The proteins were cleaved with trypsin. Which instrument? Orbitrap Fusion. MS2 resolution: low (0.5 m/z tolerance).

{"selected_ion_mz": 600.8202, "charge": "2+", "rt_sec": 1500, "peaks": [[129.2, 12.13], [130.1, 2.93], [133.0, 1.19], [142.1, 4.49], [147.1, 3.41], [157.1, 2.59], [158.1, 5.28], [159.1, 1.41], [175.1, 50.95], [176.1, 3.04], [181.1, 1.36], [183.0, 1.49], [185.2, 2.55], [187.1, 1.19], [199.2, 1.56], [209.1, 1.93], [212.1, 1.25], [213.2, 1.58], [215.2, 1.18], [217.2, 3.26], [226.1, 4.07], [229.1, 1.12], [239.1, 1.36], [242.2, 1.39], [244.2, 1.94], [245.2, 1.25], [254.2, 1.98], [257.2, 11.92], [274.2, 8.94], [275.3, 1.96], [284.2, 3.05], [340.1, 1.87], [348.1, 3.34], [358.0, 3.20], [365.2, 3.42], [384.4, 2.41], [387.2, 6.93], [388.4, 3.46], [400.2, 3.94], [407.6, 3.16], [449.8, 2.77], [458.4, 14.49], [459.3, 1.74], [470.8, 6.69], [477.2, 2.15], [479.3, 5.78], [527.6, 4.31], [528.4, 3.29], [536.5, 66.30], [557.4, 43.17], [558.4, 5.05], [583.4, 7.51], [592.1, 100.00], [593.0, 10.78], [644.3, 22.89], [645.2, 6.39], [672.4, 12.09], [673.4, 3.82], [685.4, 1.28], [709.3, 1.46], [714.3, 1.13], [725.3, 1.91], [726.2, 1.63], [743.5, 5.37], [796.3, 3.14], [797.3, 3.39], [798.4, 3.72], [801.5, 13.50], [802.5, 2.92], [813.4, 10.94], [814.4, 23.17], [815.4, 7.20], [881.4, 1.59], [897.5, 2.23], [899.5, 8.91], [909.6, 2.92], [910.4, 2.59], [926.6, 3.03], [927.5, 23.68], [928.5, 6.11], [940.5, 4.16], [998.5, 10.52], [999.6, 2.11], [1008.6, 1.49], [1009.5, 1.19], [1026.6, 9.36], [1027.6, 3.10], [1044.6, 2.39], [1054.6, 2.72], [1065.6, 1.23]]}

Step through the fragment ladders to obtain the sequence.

The 2+ precursor ion, m/z 600.8202, has neutral mass 1199.626 Da.

In the y series, reading runs from the C-terminus and begins at water plus a proton (19.018):
y1 175.1: +156.1 = R
y2 274.2: +99.1 = V
y3 387.2: +113.0 = L/I
y4 458.4: +71.2 = A
y5 557.4: +99.0 = V
y6 672.4: +115.0 = D
y7 801.5: +129.1 = E
The whole peptide (MH+) lies 399.1 above the last y ion, matching a gap, not read here

Reading from the N-terminal end, the b series starts at a proton (1.007):
b? 400.2: +399.2 = a gap, not read here
b? 644.3: +244.1 = possibly D + E, or F + P, or L/I + M, or M(+15.99) + P (order not shown)
b? 743.5: +99.2 = V
b? 814.4: +70.9 = A
b? 927.5: +113.1 = L/I
b? 1026.6: +99.1 = V
What remains between the final b ion and the whole peptide (MH+, less water)? 156.0 = R

Together the steps give <399.2>EDVALVR, with each open stretch written as its mass. Leu and Ile weigh the same, so both are written L.

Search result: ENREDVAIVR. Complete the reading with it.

- ENR: calculated 399.187, observed 399.2
The peptide's calculated mass is 1199.626 Da.

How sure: 99%
Marked peaks:
592.1	parent-H2O++
536.5	y9++
175.1	y1
557.4	y5
927.5	b8
814.4	b7
644.3	b5
458.4	y4
801.5	y7
672.4	y6
257.2	y2-NH3
998.5	a9
1026.6	b9
274.2	y2
899.5	a8
815.4	b7 isotope
387.2	y3
645.2	b5 isotope
928.5	b8 isotope
479.3	y8++
743.5	b6
158.1	y1-NH3
558.4	y5 isotope
940.5	y8-NH3
226.1	b2-H2O
400.2	b3
673.4	y6 isotope
797.3	b7-NH3
796.3	b7-H2O
1027.6	b9 isotope
802.5	y7 isotope
909.6	b8-H2O
1054.6	y9-NH3
157.1	y1-H2O
459.3	y4 isotope